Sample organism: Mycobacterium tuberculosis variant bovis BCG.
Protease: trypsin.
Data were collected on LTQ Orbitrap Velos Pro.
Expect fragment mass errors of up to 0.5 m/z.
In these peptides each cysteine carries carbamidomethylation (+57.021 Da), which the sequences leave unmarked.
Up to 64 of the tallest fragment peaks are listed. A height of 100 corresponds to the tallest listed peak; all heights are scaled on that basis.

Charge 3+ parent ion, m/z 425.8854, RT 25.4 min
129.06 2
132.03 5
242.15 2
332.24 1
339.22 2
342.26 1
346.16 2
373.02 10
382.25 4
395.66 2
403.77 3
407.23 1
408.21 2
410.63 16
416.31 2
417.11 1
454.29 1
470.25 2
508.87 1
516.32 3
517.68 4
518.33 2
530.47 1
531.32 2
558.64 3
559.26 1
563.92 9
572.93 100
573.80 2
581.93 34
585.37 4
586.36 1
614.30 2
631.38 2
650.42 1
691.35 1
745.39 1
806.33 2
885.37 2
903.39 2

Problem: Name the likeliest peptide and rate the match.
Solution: LKECCDKPLL
Match probability: 99%
Other possibilities: none in contention

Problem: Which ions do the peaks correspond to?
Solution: y1 at 132.03 | b2 at 242.15 | b5²⁺ at 346.16 | y6²⁺ at 373.02 | b6²⁺ at 403.77 | y4 at 470.25 | b8²⁺ at 516.32 | y8²⁺ at 517.68 | b4 at 531.32 | b9-H2O²⁺ at 563.92 | b9²⁺ at 572.93 | y9²⁺ at 581.93 | y5 at 585.37 | y5 iso1 at 586.36 | y6 at 745.39 | b6 at 806.33

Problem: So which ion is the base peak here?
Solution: The peak at m/z 572.93 is the ion b9²⁺, which here means the first 9 residues (LKECCDKPL), charge 2+.

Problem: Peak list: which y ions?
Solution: y1, y4, y5, y6, y8 and y9.

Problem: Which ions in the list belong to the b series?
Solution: b2, b4, b5, b6, b8 and b9.

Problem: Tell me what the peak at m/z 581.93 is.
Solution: m/z 581.93 is identified as y9²⁺, representing the last 9 residues (KECCDKPLL), charge 2+.